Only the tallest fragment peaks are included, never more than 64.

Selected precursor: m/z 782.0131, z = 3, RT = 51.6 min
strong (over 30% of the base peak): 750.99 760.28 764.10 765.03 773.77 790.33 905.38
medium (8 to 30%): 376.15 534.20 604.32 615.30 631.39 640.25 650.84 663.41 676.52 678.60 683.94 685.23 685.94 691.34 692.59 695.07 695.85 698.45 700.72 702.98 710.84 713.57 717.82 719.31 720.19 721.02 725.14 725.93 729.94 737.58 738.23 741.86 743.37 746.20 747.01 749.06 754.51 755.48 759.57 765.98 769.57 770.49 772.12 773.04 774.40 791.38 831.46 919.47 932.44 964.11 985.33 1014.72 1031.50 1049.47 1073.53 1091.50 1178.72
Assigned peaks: 376.15: y3; 604.32: y5; 719.31: y6; 905.38: y8; 713.57: y12²⁺; 691.34: b6; 790.33: y7 or b7; 919.47: b8 or b16-H2O²⁺
Peptide: VW(diox)TSGQVEEYDLDADDINSR (prob. 0.35); or another sequence or form (prob. 0.65)

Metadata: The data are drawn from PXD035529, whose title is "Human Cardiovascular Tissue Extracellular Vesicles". Sample details: organism: Homo sapiens; material: carotid artery tissue extracellular vesicles. Digestion was done with trypsin. Instrument = Orbitrap Fusion Lumos; fragmentation = CID. Expect fragment mass errors of up to 0.5 m/z.